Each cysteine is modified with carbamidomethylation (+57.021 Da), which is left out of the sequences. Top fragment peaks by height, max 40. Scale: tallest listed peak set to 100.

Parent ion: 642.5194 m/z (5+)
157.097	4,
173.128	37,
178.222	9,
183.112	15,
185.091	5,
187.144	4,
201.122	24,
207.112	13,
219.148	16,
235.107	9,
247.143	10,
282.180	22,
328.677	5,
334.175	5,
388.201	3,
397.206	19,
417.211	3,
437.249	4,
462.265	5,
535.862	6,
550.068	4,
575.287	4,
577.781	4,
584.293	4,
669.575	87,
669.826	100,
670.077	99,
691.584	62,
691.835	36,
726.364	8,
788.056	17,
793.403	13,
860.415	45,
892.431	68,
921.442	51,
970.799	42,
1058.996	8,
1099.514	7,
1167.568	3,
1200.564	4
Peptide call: VTVFSPSEWELSFPRRPGMPDHGHTVSR
Match confidence: probable
Molecular formula: C143H214N42O41S
Calculated mass: 3207.5672 Da
Mass error: -2.1 ppm
Bonds covered: 7 of 27
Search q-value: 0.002
Protein: Geranylgeranyl reductase (MSMEI_0998, I7G7T9)
Location: 74-101
Taxon: Mycolicibacterium smegmatis
Precursor neutral mass: 3207.561 Da
Residues the ladder does not order: V1-T2, V3-F4, P6-E8, W9-D21, G23-H24, T25-R28
Assigned peaks:
ion	m/z
a2	173.128
b2-H2O	183.112
b2	201.122
b3-H2O	282.180
y6^2	328.677
int. VFS	334.175
y7-H2O^2	388.201
y7^2	397.206
y4	462.265
y20^3	788.056
y7	793.403
y23^3	892.431
y24^3	921.442

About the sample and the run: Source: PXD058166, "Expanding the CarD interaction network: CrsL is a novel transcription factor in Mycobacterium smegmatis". This sample is of Mycolicibacterium smegmatis origin. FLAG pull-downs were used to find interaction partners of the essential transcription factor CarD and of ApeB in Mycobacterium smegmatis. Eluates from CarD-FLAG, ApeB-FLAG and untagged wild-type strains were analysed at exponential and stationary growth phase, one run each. Experimental condition: material: cells; genotype: ApeB-FLAG; treatment: anhydrotetracycline induction; dose: 10 ng/mL anhydrotetracycline; time: stationary phase (24 h); medium: Middlebrook 7H9 with 0.2% glycerol and 0.05% Tween 80; extract: anti-FLAG immunoprecipitation eluate. The digestion used trypsin. The fragmentation method was HCD, and the measurements were made on Orbitrap Fusion Lumos.